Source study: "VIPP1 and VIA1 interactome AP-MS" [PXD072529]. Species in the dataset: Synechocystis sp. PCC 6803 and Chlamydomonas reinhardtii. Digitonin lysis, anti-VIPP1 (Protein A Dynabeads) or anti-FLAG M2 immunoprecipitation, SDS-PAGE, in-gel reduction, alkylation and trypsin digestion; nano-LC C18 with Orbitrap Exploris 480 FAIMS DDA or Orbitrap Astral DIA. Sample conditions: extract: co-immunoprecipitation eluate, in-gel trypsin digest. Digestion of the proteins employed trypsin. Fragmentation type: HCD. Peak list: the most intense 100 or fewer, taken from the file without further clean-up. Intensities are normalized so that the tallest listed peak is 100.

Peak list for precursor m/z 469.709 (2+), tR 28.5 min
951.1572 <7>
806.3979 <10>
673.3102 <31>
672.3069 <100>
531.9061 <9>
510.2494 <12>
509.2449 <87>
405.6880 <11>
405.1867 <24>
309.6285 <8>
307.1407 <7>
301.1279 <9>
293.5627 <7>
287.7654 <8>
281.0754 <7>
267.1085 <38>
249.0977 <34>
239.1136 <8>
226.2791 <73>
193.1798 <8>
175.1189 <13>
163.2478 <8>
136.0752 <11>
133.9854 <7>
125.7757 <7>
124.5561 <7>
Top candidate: [Acetyl]-SHYGGGYR - 99%
Modified residues: acetylation on the N-terminus
Elemental formula: C41H55N13O13
Explained intensity: 68%
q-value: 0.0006
Organism: Chlamydomonas reinhardtii
Residues whose order the peaks leave open: G4-Y7
Marked peaks: 136.0752 = Imm-Y; 175.1189 = y1+; 239.1136 = a2+; 249.0977 = b2-H2O+; 267.1085 = b2+; 301.1279 = int. HY; 405.1867 = y7++; 405.6880 = y7++ 13C; 509.2449 = y5+; 510.2494 = y5+ 13C; 672.3069 = y6+; 673.3102 = y6+ 13C